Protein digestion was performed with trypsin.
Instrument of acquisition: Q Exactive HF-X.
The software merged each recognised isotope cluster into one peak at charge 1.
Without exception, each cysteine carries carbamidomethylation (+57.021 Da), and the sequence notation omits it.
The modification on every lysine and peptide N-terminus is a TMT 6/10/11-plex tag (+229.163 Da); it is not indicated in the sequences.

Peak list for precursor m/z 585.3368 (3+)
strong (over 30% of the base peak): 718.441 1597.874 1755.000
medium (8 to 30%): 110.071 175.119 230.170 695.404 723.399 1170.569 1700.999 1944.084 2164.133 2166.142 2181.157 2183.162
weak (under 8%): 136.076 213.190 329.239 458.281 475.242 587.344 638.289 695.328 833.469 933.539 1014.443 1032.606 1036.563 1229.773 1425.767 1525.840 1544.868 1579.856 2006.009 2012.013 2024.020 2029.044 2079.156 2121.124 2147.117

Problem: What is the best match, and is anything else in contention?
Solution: VEQHVVDGKER
Probability: 99%

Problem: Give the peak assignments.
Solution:
y1+ 175.119
y4+ 718.441
y5+ 833.469
y10+ 1425.767
b1+ 329.239
b2+ 458.281
b4+ 723.399
b7+ 1036.563
a4+ 695.404
immonium H 110.071
tag ion 230.170

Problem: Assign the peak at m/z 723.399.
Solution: The ion b4+ gives the peak at m/z 723.399; it corresponds to the first 4 residues (VEQH), charge 1+.